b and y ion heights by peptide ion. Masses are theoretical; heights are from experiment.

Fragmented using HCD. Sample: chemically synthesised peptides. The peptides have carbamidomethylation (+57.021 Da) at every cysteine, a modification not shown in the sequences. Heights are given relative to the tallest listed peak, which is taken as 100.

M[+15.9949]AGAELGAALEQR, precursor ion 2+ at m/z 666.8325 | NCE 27
175.119 9 y1
219.080 40 b2
276.101 20 b3
303.178 13 y2
347.138 20 b4
432.220 13 y3
476.181 25 b5
545.304 12 y4
589.265 12 b6
616.341 22 y5
646.286 2 b7
687.378 16 y6
717.324 4 b8
744.400 100 y7
788.361 4 b9
857.484 56 y8
901.445 3 b10
986.527 39 y9
1030.487 3 b11
1057.564 16 y10
1114.585 41 y11
1185.622 8 y12

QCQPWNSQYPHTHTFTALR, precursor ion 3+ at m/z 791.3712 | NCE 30
175.119 8 y1
289.096 23 b2
417.155 11 b3
473.759 3 y8++
542.288 5 y9++
590.815 26 y10++
672.346 9 y11++
708.404 8 y6
836.913 29 y14++
845.463 9 y7
929.953 17 y15++
946.510 9 y8
978.479 100 y16++
1042.508 5 y17++
1180.622 26 y10
1343.686 5 y11

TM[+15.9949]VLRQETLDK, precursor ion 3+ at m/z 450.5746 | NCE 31
147.113 40 y1
249.090 20 b2
262.140 41 y2
309.176 2 b5++
348.159 6 b3
373.205 1 b6++
375.224 8 y3
437.726 1 b7++
445.241 10 y7++
476.271 10 y4
501.783 38 y8++
551.317 100 y9++
605.314 2 y5
624.834 23 y10++
733.373 2 y6
745.403 1 b6
874.445 8 b7
889.474 1 y7
975.493 2 b8

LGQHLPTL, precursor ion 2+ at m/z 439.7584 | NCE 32
132.102 45 y1
171.113 15 b2
233.150 24 y2
275.161 2 b5++
299.171 3 b3
323.687 3 b6++
330.202 21 y3
374.211 7 b7++
436.230 100 b4
443.286 3 y4
549.314 75 b5
580.345 2 y5
646.367 6 b6
747.415 14 b7
765.425 7 y7

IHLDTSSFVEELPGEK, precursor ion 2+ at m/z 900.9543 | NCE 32
147.113 5 y1
251.150 91 b2
276.155 3 y2
333.177 6 y3
364.234 29 b3
430.230 100 y4
479.261 10 b4
543.314 16 y5
580.309 3 b5
667.341 3 b6
672.356 8 y6
754.373 3 b7
801.399 9 y7
844.412 22 y15++
900.467 15 y8
901.441 17 b8
1000.510 6 b9
1047.536 4 y9
1129.552 5 b10
1134.568 6 y10
1221.600 6 y11
1258.595 13 b11
1322.647 7 y12
1371.679 6 b12
1437.674 16 y13
1550.758 21 y14

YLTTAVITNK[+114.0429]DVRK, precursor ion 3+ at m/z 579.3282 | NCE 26
147.113 1 y1
277.155 13 b2
303.214 1 y2
378.202 3 b3
402.282 2 y3
487.773 2 y7++
544.315 5 y8++
593.849 8 y9++
629.367 12 y10++
679.891 17 y11++
730.415 100 y12++
786.957 11 y13++
873.490 2 y6
974.538 6 y7
1087.622 3 y8

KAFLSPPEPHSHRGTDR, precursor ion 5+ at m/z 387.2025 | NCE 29
175.119 32 y1
200.139 3 b2
322.494 4 y8+++
347.208 14 b3
354.844 25 y9+++
371.191 3 y6++
414.707 13 y7++
430.210 35 y11+++
448.215 2 y4
460.292 36 b4
462.560 67 y12+++
483.237 11 y8++
531.763 100 y9++
547.324 8 b5
596.284 13 y10++
644.811 55 y11++

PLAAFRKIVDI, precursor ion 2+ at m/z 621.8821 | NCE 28
132.102 9 y1
211.144 40 b2
247.129 37 y2
282.181 24 b3
346.197 14 y3
353.218 9 b4
392.745 4 b7++
449.287 30 b8++
498.821 66 b9++
516.814 30 y9++
556.335 100 b10++
573.356 25 y10++
587.376 2 y5
656.388 4 b6
743.477 4 y6
784.483 8 b7
890.546 13 y7
897.567 18 b8
961.583 19 y8
996.635 8 b9
1032.620 61 y9
1145.704 10 y10

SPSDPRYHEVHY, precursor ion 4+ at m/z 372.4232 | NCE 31
182.081 34 y1
185.092 28 b2
272.124 7 b3
319.140 23 y2
367.514 100 y8+++
387.151 32 b4
418.208 5 y3
424.190 1 y6++
467.218 3 y11+++
502.241 3 y7++
547.251 6 y4
550.767 12 y8++

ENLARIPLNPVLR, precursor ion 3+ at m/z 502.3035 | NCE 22
175.119 1 y1
242.666 39 y4++
244.093 14 b2
288.203 4 y2
299.687 16 y5++
349.203 2 b6++
357.177 3 b3
387.271 4 y3
397.730 4 b7++
404.756 14 y7++
454.272 4 b8++
461.298 3 y8++
484.324 100 y4
511.293 6 b9++
539.348 18 y9++
574.867 63 y10++
584.315 2 b5
598.367 47 y5
631.409 50 y11++
688.430 7 y12++
697.399 5 b6
711.451 6 y6
808.504 10 y7
907.536 4 b8
1021.579 3 b9

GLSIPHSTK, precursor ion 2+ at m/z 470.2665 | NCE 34
147.113 22 y1
171.113 20 b2
248.160 2 y2
258.145 38 b3
285.156 8 y5++
335.193 19 y3
341.698 1 y6++
472.251 13 y4
569.304 100 y5
682.388 7 y6
769.420 26 y7

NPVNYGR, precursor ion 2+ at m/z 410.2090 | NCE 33
175.119 12 y1
212.103 5 b2
232.140 45 y2
311.171 7 b3
353.188 15 y6++
395.204 22 y3
509.247 100 y4
608.315 46 y5
705.368 9 y6

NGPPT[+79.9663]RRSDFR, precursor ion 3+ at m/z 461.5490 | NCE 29
172.072 7 b2
175.119 13 y1
269.124 8 b3
322.187 100 y2
340.677 5 y5++
418.728 21 y6++
437.214 4 y3
524.246 6 y4
531.230 10 b9++
557.761 13 y8++
606.288 14 y9++
634.798 4 y10++